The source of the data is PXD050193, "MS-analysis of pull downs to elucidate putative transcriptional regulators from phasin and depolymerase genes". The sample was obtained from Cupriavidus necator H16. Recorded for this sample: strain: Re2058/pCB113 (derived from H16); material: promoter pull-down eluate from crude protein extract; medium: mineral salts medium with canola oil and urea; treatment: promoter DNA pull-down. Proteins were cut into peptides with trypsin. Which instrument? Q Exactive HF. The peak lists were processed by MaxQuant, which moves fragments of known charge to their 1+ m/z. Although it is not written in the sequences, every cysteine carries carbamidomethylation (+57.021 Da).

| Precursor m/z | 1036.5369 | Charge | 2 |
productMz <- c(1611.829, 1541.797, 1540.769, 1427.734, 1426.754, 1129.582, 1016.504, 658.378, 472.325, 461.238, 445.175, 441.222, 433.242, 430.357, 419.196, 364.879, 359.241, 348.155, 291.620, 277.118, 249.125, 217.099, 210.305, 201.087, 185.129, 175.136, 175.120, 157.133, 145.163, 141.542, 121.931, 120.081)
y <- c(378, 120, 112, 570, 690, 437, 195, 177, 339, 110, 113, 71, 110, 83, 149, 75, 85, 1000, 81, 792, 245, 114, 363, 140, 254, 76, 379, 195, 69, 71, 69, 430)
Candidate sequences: {"FEAIANPSLLENDADLAIR": 0.99}
Chemical formula: C91H146N24O31 | Theoretical neutral mass: 2071.0586 Da | Precursor mass error: +0.3 ppm | Matched intensity: 74% | Protein match: Chaperone protein HtpG (htpG, Q0K8D7) | Residues: 49-67 | Residues the ladder does not order: F1-E2, A5-N6, P7-L9, E11-D13, A14-D15, A17-I18
Annotation: 175.120 y1, 359.241 y3, 472.325 y4, 658.378 y6, 1016.504 y9, 1129.582 y10, 1426.754 y13, 1611.829 y15, 277.118 b2, 348.155 b3, 461.238 b4, 249.125 a2, 433.242 a4, 157.133 AI-CO internal, 185.129 AI internal, 201.087 EA internal, 120.081 imm. F